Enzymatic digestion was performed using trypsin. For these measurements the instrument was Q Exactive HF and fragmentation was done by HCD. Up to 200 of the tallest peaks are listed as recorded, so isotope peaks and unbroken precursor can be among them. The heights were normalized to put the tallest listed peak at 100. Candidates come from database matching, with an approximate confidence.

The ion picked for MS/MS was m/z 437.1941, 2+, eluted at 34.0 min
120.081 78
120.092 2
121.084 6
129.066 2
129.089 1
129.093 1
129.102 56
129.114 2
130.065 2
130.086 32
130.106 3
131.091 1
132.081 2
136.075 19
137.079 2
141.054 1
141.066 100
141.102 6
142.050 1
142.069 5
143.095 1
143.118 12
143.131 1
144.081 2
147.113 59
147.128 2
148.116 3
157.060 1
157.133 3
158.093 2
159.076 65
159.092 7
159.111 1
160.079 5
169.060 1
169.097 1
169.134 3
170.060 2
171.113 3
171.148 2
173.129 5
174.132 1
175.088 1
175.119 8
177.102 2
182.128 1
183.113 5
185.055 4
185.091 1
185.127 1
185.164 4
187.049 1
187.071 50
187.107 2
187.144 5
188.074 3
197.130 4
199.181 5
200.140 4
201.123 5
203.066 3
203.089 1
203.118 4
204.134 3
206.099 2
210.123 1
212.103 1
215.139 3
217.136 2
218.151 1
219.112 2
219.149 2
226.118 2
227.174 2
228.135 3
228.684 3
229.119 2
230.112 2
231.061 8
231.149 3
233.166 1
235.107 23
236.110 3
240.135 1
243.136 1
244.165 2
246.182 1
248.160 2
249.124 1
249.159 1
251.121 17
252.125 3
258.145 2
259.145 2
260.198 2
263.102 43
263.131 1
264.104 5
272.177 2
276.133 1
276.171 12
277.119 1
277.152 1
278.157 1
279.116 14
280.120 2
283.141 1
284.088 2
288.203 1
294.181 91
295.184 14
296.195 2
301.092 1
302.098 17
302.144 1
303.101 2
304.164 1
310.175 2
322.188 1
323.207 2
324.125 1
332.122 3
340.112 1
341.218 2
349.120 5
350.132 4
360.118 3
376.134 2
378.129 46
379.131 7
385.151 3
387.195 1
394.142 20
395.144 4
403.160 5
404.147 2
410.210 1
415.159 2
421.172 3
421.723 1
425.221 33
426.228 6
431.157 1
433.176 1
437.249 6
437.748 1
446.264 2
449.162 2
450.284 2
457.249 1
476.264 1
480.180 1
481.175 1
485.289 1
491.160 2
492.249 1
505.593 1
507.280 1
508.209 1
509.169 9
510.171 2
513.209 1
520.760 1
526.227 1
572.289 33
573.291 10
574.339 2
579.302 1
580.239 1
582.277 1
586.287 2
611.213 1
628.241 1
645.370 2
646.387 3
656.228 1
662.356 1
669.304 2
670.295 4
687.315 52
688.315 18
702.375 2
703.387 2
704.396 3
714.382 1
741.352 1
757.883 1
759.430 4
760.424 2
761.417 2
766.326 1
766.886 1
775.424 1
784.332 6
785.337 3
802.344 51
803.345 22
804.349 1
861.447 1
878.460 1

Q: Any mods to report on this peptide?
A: No, there is none to report.

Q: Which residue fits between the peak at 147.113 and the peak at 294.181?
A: That is a gap of 147.068, so it matches phenylalanine (F) (residue mass 147.068).

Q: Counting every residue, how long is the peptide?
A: It has 7 residues.

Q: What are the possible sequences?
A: ADDFMFK
P(correct): 99%

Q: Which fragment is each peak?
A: 120.081 -> imm F, 121.084 -> imm F 13C, 129.102 -> y1-H2O, 130.086 -> y1-NH3, 131.091 -> y1-NH3 13C, 147.113 -> y1, 148.116 -> y1 13C, 159.076 -> a2, 160.079 -> a2 13C, 169.060 -> b2-H2O, 187.071 -> b2, 188.074 -> b2 13C, 203.066 -> internal DD-CO, 231.061 -> internal DD, 235.107 -> internal DF-CO, 236.110 -> internal DF-CO 13C, 251.121 -> internal FM-CO, 252.125 -> internal FM-CO 13C, 263.102 -> internal DF, 264.104 -> internal DF 13C, 276.171 -> y2-H2O, 277.152 -> y2-NH3, 279.116 -> internal FM, 280.120 -> internal FM 13C, 284.088 -> b3-H2O, 294.181 -> y2, 295.184 -> y2 13C, 302.098 -> b3, 303.101 -> b3 13C, 378.129 -> internal DDF, 379.131 -> internal DDF 13C, 394.142 -> internal DFM, 395.144 -> internal DFM 13C, 421.172 -> a4, 425.221 -> y3, 426.228 -> y3 13C, 431.157 -> b4-H2O, 449.162 -> b4, 509.169 -> internal DDFM, 510.171 -> internal DDFM 13C, 572.289 -> y4, 573.291 -> y4 13C, 669.304 -> y5-H2O, 670.295 -> y5-NH3, 687.315 -> y5, 688.315 -> y5 13C, 784.332 -> y6-H2O, 785.337 -> y6-H2O 13C, 802.344 -> y6, 803.345 -> y6 13C, 804.349 -> y6 13C2

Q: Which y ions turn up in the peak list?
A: y1, y2, y3, y4, y5 and y6.

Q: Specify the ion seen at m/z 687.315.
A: The peak at m/z 687.315 comes from y5, that is, the last 5 residues (DFMFK), charge 1+.